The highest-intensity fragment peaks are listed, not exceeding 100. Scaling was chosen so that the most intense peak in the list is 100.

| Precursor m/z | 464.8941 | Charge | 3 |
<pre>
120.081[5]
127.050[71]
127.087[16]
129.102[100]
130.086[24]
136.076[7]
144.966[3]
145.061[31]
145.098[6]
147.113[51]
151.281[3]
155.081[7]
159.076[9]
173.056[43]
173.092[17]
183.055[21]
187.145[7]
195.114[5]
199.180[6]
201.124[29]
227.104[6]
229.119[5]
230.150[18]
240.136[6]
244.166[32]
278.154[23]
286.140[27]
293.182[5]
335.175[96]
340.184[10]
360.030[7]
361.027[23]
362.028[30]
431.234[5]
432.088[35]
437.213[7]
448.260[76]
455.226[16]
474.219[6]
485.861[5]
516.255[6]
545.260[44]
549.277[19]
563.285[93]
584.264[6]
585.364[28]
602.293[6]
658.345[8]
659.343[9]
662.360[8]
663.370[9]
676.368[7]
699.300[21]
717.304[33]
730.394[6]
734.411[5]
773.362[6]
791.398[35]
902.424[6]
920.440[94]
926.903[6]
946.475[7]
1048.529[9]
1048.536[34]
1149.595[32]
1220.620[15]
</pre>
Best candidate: GDATKEDIDIGMK - 99%
Mods: none; Elemental formula: C57H97N15O23S; Error: +0.2 ppm; Matched intensity: 65%; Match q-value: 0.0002; Measured neutral mass: 1391.660 Da
Annotated peaks:
y1+ 147.113
y2+ 278.154
y3+ 335.175
y4+ 448.260
y5+ 563.285
y6+ 676.368
y7+ 791.398
y8+ 920.440
y9+ 1048.536
y11+ 1220.620
b2+ 173.056
b7+ 717.304
y1-H2O+ 129.102
y1-NH3+ 130.086
y4-NH3+ 431.234
y6-NH3+ 659.343
y8-H2O+ 902.424
y9-NH3++ 516.255
b5-H2O+ 455.226
b6-H2O+ 584.264
b7-H2O+ 699.300
a2+ 145.061
int AT-CO 145.098
int AT-H2O 155.081
int AT 173.092
int DI-CO 201.124
int DI 229.119
int TK 230.150
int DIG 286.140
int TKED 474.219

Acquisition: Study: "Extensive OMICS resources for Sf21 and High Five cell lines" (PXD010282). The study's record names Spodoptera frugiperda and Trichoplusia ni. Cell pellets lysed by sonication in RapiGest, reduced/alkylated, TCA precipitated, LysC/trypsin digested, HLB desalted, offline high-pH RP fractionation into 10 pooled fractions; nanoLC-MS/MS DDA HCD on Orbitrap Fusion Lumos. Sample conditions: strain: High Five; material: cells; extract: tryptic peptides, high pH reversed-phase prefractionated; method: MaxQuant Andromeda peak list, HCD FTMS. Digestion protease: trypsin. Processing: isotope clusters collapsed and converted to charge 1; other peaks left as measured.